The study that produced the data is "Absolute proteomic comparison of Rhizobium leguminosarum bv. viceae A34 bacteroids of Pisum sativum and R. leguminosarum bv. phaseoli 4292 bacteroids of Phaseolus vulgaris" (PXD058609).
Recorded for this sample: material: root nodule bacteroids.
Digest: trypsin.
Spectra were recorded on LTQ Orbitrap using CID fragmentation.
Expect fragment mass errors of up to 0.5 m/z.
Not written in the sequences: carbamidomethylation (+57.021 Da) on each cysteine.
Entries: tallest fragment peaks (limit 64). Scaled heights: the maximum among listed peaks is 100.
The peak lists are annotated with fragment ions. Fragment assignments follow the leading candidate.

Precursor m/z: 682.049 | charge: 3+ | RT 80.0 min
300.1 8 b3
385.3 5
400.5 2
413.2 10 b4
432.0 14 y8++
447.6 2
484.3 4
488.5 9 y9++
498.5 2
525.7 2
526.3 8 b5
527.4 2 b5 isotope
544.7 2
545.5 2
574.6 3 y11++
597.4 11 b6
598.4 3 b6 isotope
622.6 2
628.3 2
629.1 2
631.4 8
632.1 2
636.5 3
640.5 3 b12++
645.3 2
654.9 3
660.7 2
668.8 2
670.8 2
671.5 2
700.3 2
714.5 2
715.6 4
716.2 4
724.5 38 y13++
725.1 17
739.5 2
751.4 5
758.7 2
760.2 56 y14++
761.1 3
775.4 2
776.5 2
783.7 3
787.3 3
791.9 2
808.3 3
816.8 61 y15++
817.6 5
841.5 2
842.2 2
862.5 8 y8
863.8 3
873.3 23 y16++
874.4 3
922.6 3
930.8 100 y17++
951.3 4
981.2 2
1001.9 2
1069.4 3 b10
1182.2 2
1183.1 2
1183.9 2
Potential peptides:
- AIDIIAWNTALPEGPVHVK (99%)
Elemental formula: C95H150N24O26; Calculated monoisotopic mass: 2043.1153 Da; Bonds covered: 9 of 18; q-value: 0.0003; Precursor neutral mass: 2043.125 Da; Order not shown by the fragments: A1-I2, W7-N8, T9-A10, E13-K19